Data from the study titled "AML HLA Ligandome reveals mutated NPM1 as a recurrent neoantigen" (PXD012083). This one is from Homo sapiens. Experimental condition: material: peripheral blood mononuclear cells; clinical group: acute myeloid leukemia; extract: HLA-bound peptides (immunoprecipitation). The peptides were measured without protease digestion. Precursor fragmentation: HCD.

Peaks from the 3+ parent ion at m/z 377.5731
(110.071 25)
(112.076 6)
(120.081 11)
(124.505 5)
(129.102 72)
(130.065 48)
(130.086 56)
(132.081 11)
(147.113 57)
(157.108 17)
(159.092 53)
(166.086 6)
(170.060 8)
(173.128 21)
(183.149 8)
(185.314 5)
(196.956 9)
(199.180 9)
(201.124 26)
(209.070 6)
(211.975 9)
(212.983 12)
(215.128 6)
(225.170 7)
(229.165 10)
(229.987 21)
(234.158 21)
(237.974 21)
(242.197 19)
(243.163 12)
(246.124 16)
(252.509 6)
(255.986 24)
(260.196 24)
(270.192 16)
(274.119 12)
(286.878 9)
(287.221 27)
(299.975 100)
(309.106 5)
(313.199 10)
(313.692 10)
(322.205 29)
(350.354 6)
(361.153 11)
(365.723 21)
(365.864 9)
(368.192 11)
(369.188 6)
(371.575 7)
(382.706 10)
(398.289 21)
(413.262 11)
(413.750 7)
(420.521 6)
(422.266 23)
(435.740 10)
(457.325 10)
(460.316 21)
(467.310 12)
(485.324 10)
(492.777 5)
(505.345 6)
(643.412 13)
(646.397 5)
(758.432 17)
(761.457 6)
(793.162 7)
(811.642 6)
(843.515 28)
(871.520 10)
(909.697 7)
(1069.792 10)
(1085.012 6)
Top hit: RLKSWSLIK
Conf.: 0.99
Alternatives: none found
Modified residues: none
Explained intensity: 41%
Bond coverage: 7 of 8
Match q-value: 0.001
From protein: Proline-rich protein 3 (PRR3, P79522)
Position in protein: 132-140
Species: Homo sapiens
What each peak is:
m/z 129.10: y1-H2O+
m/z 130.09: y1-NH3+
m/z 147.11: y1+
m/z 159.09: immonium W
m/z 234.16: b4-H2O++
m/z 242.20: a2+
m/z 243.16: b4++
m/z 260.20: y2+
m/z 270.19: b2+
m/z 361.15: internal SWS
m/z 371.58: prec-H2O+++
m/z 398.29: b3+
m/z 422.27: y7-H2O++
m/z 457.33: a4+
m/z 460.32: y4+
m/z 467.31: b4-H2O+
m/z 485.32: b4+
m/z 646.40: y5+
m/z 758.43: b6+
m/z 843.52: y7-H2O+
m/z 871.52: b7+